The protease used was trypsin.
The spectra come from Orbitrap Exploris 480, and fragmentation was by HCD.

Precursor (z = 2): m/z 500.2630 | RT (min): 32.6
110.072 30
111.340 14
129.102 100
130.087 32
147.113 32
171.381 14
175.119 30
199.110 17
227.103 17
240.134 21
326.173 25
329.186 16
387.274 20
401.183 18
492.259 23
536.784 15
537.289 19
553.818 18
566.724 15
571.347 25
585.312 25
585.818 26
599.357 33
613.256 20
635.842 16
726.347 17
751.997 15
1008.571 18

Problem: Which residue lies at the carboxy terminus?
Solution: R, that is, arginine.

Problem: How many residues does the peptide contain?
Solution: Residue count: 8.

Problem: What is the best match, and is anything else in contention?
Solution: REDPDLVR
Chance of being right: 95%

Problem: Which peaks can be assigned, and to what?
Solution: 175.119 -> y1 | 387.274 -> y3 | 599.357 -> y5 | 401.183 -> b3 | 613.256 -> b5 | 726.347 -> b6 | 326.173 -> internal-PDL

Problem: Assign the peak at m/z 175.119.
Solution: m/z 175.119 represents y1, namely the last residue (R), charge 1+.

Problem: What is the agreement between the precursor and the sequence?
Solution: The expected m/z is 500.2645, making the error -3.1 ppm.